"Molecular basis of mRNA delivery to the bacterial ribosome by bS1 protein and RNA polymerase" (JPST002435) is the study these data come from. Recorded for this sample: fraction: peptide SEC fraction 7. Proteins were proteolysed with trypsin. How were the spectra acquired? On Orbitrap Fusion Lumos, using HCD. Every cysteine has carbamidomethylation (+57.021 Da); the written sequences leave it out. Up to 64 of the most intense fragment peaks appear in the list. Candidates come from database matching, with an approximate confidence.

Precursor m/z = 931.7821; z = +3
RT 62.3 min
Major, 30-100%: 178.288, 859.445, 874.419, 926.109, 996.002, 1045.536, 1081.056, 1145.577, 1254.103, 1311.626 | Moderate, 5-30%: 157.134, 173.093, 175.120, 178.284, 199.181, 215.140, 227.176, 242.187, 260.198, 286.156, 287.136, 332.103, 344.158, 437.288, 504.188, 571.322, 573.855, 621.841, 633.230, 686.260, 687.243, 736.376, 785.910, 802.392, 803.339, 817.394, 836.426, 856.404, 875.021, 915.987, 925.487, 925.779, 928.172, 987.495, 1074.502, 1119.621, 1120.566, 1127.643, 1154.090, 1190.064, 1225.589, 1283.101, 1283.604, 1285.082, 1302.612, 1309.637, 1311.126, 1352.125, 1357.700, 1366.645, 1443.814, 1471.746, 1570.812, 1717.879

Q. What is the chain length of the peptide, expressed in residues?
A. It contains 25 residues.

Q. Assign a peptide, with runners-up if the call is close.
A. TANGCEAVCIFVNDDGSRPVLEELK (0.99)

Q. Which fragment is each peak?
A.
996.002 y17^2+
926.109 p-NH3^3+
1045.536 y18^2+
1145.577 y20^2+
1081.056 y19^2+
859.445 y15^2+
1311.626 y23^2+ iso1
874.419 y23^3+
1254.103 y22^2+
1311.126 y23^2+
915.987 y16^2+
785.910 y14^2+
1127.643 y10
736.376 y13^2+
1717.879 y15
173.093 b2
925.779 p-H2O^3+
1225.589 y21^2+
1471.746 y13
242.187 y2-H2O
803.339 b8
260.198 y2
332.103 internal NGC
1302.612 y23-NH3^2+
1570.812 y14
344.158 b4
621.841 y11^2+
633.230 b6
504.188 b5
686.260 b7-H2O
1357.700 y12
287.136 b3
687.243 b7-NH3
987.495 y17-NH3^2+